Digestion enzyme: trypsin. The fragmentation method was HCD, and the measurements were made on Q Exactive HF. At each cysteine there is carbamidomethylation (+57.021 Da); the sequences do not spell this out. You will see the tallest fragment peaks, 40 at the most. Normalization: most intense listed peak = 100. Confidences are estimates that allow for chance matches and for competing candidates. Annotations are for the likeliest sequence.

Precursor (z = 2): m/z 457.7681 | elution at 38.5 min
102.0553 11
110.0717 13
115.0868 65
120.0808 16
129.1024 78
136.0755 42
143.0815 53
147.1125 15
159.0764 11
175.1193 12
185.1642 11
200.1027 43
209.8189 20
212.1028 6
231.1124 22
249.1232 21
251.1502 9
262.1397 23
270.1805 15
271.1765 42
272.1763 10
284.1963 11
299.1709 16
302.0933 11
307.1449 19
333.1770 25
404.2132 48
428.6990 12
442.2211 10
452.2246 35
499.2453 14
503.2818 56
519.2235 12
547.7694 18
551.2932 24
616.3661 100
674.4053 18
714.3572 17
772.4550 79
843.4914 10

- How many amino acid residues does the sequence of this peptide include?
  The peptide has 10 residues.

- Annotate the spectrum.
  616.37 -> y6, 772.46 -> y8, 129.10 -> y1-H2O, 115.09 -> a2, 503.28 -> y5, 143.08 -> b2, 404.21 -> y4, 200.10 -> b3, 271.18 -> a4, 333.18 -> y3, 262.14 -> y2, 299.17 -> b4, 147.11 -> y1, 270.18 -> internal-GVI, 284.20 -> internal-IVA, 843.49 -> y9

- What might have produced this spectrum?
  AAGVIVAADK, very high, 99%

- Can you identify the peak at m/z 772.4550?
  m/z 772.4550, ion y8, the last 8 residues (GVIVAADK), charge 1+.

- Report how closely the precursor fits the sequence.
  With a calculated m/z of 457.7689, the error comes to -1.8 ppm.